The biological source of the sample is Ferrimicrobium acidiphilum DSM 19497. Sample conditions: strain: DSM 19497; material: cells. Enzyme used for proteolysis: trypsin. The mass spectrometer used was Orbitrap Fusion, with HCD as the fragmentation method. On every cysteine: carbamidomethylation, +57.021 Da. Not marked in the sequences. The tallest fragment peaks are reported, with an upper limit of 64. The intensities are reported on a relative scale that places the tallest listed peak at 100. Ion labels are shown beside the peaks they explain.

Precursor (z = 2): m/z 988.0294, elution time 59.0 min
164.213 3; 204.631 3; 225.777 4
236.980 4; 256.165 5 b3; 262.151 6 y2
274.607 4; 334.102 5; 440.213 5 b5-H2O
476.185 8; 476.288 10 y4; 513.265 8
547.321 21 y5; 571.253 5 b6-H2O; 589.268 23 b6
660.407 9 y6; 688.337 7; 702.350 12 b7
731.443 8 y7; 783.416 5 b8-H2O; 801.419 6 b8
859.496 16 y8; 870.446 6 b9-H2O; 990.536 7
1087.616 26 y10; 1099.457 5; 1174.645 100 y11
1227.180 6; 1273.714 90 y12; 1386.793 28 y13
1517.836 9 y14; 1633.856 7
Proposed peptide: AALSDMIVSVEQAIATISR
Confidence: confident, 99%
Elemental formula: C84H147N23O29S
Monoisotopic mass: 1974.0456 Da
Matched intensity: 84%
Bonds covered: 12 of 18
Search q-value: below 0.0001
From protein: Ureidoglycolate lyase (FEAC_17270, A0A0D8FT94)
Position in protein: 214-232
Residues whose order the peaks leave open: A1-L3, S4-D5, V10-E11, T16-I17, S18-R19